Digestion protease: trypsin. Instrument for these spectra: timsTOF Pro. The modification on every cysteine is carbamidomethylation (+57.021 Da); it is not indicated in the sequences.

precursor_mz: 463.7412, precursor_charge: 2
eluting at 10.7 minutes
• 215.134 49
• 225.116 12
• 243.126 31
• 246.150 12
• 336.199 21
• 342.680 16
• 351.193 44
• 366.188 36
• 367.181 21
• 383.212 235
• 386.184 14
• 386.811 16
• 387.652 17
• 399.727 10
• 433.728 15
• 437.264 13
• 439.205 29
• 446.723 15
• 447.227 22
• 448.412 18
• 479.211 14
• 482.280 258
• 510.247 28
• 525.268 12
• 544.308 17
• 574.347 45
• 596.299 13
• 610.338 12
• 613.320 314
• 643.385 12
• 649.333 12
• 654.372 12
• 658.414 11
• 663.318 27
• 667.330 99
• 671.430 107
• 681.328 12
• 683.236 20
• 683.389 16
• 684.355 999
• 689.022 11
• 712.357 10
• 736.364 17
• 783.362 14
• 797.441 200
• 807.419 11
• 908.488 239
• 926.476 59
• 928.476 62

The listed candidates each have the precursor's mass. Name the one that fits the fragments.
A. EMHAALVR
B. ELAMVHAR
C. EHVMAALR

Answer: B, ELAMVHAR.

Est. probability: 99%
Annotation: y3 (383.212); y4 (482.280); y5 (613.320); y6 (684.355); y6^2 (342.680); y7 (797.441); b6 (681.328); y3-NH3 (366.188); y5-NH3 (596.299); y6-NH3 (667.330); b6-H2O (663.318); a2 (215.134); precursor (926.476)